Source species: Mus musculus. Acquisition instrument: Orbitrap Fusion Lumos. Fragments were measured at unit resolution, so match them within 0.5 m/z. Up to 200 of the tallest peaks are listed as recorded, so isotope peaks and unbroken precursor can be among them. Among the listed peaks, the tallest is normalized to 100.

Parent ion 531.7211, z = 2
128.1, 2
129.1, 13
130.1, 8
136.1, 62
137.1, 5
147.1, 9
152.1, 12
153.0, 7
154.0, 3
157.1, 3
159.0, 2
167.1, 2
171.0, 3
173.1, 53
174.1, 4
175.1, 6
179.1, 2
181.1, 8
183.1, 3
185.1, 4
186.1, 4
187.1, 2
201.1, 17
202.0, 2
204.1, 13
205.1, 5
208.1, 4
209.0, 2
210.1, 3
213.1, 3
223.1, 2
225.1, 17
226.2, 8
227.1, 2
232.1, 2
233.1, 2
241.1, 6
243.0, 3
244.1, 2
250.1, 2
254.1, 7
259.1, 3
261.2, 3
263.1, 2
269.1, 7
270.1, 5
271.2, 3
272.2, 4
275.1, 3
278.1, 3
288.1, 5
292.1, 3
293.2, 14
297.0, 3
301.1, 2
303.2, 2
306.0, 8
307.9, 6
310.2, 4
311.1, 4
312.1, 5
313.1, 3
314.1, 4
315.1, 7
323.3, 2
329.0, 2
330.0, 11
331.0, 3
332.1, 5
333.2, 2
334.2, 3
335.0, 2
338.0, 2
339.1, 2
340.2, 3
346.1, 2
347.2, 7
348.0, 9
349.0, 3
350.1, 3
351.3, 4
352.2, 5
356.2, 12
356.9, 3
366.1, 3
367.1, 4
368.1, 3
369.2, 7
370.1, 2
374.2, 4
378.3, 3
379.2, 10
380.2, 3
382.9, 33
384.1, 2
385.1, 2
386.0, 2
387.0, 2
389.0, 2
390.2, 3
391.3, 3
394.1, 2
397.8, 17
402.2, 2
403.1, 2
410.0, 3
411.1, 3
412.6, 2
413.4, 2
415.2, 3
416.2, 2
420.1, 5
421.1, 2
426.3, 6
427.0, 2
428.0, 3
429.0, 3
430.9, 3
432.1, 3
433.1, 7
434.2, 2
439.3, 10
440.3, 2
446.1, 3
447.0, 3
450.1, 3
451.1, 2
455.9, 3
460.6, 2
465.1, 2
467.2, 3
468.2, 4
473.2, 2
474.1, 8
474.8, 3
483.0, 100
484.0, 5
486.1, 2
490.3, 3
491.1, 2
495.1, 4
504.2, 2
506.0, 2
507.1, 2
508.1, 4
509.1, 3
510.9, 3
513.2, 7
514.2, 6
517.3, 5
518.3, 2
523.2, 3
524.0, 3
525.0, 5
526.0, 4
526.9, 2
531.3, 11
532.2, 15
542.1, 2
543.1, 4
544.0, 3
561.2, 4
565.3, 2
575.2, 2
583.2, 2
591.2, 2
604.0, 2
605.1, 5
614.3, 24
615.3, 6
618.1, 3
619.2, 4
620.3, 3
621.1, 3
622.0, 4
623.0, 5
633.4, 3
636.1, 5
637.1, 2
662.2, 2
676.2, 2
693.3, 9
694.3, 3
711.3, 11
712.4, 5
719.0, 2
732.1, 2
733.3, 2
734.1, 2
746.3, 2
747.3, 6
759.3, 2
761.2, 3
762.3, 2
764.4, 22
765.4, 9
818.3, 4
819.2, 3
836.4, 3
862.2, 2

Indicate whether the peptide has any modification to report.
Yes. Present: phosphorylation on T8.

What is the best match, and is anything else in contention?
EAAAMGFT(+79.97)GK (prob. 0.98)

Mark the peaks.
y1 = 147.1 | y2 = 204.1 | b2 = 201.1 | b3 = 272.2 | y1-H2O = 129.1 | y7-H3PO4 = 693.3 | y8-H3PO4 = 764.4 | y8-H3PO4++ = 382.9 | b2-H2O = 183.1 | b3-H2O = 254.1 | b6-H2O = 513.2 | b9-H3PO4 = 818.3 | a2 = 173.1 | precursor-H3PO4++ = 483.0 | y7-H3PO4 13C = 694.3 | y8-H3PO4 13C = 765.4 | b9-H3PO4 13C = 819.2

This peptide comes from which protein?
Citramalyl-CoA lyase, mitochondrial (Clybl, Q8R4N0), residues 258 to 267.